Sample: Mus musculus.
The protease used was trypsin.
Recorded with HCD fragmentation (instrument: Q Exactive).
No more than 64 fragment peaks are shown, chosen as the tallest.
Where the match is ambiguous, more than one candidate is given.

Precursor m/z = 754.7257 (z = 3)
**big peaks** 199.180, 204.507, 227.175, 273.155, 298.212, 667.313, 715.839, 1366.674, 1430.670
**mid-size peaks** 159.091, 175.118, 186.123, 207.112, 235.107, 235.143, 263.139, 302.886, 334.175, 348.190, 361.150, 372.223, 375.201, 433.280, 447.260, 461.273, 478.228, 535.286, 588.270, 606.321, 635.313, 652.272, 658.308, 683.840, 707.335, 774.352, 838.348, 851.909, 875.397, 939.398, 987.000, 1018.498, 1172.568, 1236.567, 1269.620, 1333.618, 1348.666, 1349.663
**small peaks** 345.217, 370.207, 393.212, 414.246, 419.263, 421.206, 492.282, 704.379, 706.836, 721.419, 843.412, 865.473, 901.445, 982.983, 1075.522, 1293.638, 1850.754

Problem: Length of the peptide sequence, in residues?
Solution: Its length is 20 residues.

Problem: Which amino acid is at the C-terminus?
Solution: R, that is, arginine.

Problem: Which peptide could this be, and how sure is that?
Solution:
1) IIAYVSGKPPPTVTWSM(ox)NER - 0.99

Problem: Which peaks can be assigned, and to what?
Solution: 159.091: imm(W), 175.118: y1, 186.123: int. GK, 199.180: a2, 207.112: int. AY-CO, 227.175: b2, 235.107: int. AY, 235.143: int. YV-CO, 263.139: int. YV, 273.155: int. SGK, 298.212: b3, 334.175: int. AYV, 348.190: int. IAY, 370.207: int. SGKP, 372.223: int. VSGK, 393.212: int. PPPT, 421.206: int. AYVS, 433.280: a4, 447.260: int. IAYV, 461.273: b4, 492.282: int. PPPTV, 588.270: y5-CH4SO, 635.313: y11-CH4SO++, 652.272: y5, 658.308: y11-H2O++, 667.313: y11++, 683.840: y12-CH4SO++, 706.836: y12-H2O++, 707.335: y12-H2O++ iso1, 715.839: y12++, 774.352: y6-CH4SO, 838.348: y6, 851.909: y15++, 875.397: y7-CH4SO, 901.445: y16++, 939.398: y7, 982.983: y17++, 1018.498: y18++, 1075.522: y9-CH4SO, 1172.568: y10-CH4SO, 1236.567: y10, 1269.620: y11-CH4SO, 1333.618: y11, 1366.674: y12-CH4SO, 1430.670: y12

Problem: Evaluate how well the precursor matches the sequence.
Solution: Using the theoretical m/z of 754.7244, one obtains an error of +1.7 ppm.